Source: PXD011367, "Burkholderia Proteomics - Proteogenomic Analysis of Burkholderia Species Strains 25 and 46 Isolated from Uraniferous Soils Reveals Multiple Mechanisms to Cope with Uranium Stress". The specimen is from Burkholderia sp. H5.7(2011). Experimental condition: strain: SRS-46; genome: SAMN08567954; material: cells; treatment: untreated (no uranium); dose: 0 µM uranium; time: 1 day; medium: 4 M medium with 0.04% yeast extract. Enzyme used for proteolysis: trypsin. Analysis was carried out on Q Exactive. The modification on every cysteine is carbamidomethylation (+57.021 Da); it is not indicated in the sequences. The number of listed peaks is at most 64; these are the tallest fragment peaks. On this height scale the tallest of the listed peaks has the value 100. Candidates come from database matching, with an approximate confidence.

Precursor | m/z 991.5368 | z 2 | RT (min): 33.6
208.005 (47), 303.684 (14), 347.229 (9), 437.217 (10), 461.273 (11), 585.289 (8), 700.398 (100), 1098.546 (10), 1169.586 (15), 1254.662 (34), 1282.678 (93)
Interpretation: TGRNPTTGAEIAIPAANTVK (probable)
Mods: none; Chemical formula: C84H144N26O29; Monoisotopic mass: 1981.0593 Da; Explained intensity: 70%; Bonds covered: 5 of 19; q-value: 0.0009; Measured neutral mass: 1981.059 Da
Fragment matches:
- 347.229: y3
- 461.273: y4
- 700.398: y7
- 1098.546: b11
- 1169.586: b12
- 585.289: b12^2
- 1282.678: b13